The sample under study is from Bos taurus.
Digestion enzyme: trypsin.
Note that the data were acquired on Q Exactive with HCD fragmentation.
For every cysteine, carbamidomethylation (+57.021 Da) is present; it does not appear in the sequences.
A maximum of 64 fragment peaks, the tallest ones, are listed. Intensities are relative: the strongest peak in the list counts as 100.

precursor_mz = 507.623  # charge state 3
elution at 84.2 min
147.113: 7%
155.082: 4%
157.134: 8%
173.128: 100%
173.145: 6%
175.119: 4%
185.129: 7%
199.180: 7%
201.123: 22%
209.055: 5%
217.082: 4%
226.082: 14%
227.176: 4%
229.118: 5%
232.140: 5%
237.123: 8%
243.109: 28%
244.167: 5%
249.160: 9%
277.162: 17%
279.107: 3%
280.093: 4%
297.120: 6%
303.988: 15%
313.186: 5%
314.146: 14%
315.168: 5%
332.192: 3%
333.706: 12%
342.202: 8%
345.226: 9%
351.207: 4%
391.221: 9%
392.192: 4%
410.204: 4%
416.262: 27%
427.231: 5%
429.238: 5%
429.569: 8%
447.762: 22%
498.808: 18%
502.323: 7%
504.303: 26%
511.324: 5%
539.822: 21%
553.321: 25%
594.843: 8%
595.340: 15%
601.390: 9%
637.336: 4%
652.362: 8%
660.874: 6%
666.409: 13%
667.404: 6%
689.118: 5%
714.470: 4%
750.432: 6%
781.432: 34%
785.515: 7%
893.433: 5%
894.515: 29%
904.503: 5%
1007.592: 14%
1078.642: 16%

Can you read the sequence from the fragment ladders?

The precursor's neutral mass is 1519.847 Da, given m/z 507.623 and charge 3+.

y ladder, read from the C-terminal end, beginning with water plus a proton (19.018):
y1 175.119: +156.101 = R
y2 232.140: +57.021 = G
y3 345.226: +113.086 = L/I
y4 416.262: +71.036 = A
y5 553.321: +137.059 = H
y6 666.409: +113.088 = L/I
y7 781.432: +115.023 = D
y8 894.515: +113.083 = L/I
y9 1007.592: +113.077 = L/I
y10 1078.642: +71.050 = A
Beyond the last y ion, up to the whole peptide (MH+): 442.21 = a gap, left open

b ladder (N-terminus first), start = proton (1.007):
b2 201.123: +200.116 = maybe L/I + S, or T + V; order not shown
b3 315.168: +114.045 = N

Joining the ladders at b 315.168 and y 1078.642: 128.05 = Q

These singly charged ions give only part of the sequence: [200.116 Da]NQALLDLHALGR. I and L are not distinguished.

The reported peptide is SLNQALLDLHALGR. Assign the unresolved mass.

- SL: calculated 200.116, observed 200.116
The whole peptide comes to 1519.847 Da, against 1519.847 measured.

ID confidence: 99%
Marked peaks:
| m/z | ion |
|---|---|
| 157.134 | internal AL-CO |
| 173.128 | a2 |
| 175.119 | y1 |
| 185.129 | internal AL |
| 199.180 | internal LL-CO |
| 201.123 | b2 |
| 227.176 | internal LL |
| 229.118 | internal LD |
| 232.140 | y2 |
| 243.109 | internal NQ |
| 277.162 | y5^2+ |
| 313.186 | internal QAL |
| 314.146 | internal NQA |
| 315.168 | b3 |
| 333.706 | y6^2+ |
| 342.202 | internal LLD |
| 345.226 | y3 |
| 391.221 | y7^2+ |
| 416.262 | y4 |
| 427.231 | internal LNQA |
| 447.762 | y8^2+ |
| 504.303 | y9^2+ |
| 539.822 | y10^2+ |
| 553.321 | y5 |
| 594.843 | y11-H2O^2+ |
| 595.340 | y11-NH3^2+ |
| 652.362 | y12-NH3^2+ |
| 660.874 | y12^2+ |
| 666.409 | y6 |
| 781.432 | y7 |
| 894.515 | y8 |
| 1007.592 | y9 |
| 1078.642 | y10 |